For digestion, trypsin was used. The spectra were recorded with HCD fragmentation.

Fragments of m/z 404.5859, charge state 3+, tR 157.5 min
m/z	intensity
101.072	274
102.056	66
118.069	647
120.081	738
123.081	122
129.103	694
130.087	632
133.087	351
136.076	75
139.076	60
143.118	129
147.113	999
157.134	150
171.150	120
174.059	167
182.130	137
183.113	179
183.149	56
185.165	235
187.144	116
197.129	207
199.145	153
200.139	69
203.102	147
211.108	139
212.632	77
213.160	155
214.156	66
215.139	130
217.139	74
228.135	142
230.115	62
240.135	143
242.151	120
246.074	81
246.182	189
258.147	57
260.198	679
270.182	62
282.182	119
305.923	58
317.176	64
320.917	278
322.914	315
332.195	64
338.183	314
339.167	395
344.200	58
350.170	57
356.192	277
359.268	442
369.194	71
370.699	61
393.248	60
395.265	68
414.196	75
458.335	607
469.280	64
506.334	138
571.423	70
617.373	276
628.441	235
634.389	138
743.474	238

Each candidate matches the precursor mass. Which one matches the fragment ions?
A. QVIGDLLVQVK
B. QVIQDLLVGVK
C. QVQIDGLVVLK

QVQIDGLVVLK (C). Matched b and y ions by option: 3 for A, 6 for B and 10 for C.

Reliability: 99%
Peak annotations: y1 at 147.113, y1-H2O at 129.103, y2 at 260.198, y1-NH3 at 130.087, y4 at 458.335, y3 at 359.268, b3-NH3 at 339.167, b3-H2O at 338.183, b3 at 356.192, a1 at 101.072, y7 at 743.474, internal LV-CO at 185.165, y6 at 628.441, internal LV at 213.160, internal VV at 199.145, b2 at 228.135, b2-NH3 at 211.108, internal VV-CO at 171.150, internal QI at 242.151, y5 at 571.423, a2 at 200.139, internal QI-CO at 214.156, b4 at 469.280, internal GLV at 270.182